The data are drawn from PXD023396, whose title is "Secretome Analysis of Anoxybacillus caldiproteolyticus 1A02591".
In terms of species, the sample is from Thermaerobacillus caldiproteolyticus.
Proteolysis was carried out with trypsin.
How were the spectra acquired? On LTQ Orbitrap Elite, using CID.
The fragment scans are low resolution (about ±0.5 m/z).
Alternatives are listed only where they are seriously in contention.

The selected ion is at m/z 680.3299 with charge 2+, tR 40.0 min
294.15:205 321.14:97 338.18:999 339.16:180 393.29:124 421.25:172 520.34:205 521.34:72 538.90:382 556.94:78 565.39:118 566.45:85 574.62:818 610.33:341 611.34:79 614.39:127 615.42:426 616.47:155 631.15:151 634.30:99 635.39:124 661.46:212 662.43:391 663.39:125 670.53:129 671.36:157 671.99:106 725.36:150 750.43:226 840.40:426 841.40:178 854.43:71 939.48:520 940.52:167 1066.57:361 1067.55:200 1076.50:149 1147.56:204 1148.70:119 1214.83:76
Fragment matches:
* 294.15 = y2
* 393.29 = a4
* 421.25 = b4
* 520.34 = b5
* 521.34 = b5 iso1
* 538.90 = y10(2+)
* 565.39 = y11-H2O(2+)
* 574.62 = y11(2+)
* 610.33 = y6
* 611.34 = y6 iso1
* 631.15 = y12(2+)
* 635.39 = b6
* 671.36 = p-H2O(2+)
* 725.36 = y7
* 750.43 = b7
* 840.40 = y8
* 841.40 = y8 iso1
* 939.48 = y9
* 940.52 = y9 iso1
* 1066.57 = b11
* 1067.55 = b11 iso1
* 1076.50 = y10
* 1147.56 = y11
* 1148.70 = y11 iso1
Candidate: VIAHVDDGSGDFK
Reliability: confident
Molecular formula: C59H90N16O21
Precursor error: -1.0 ppm
Intensity explained: 63%
Protein match: Penicillin-binding protein 1A (HNR31_001846, A0A7V9Z6S8)
Protein positions: 638-650
Organism: Thermaerobacillus caldiproteolyticus
Precursor neutral mass: 1358.645 Da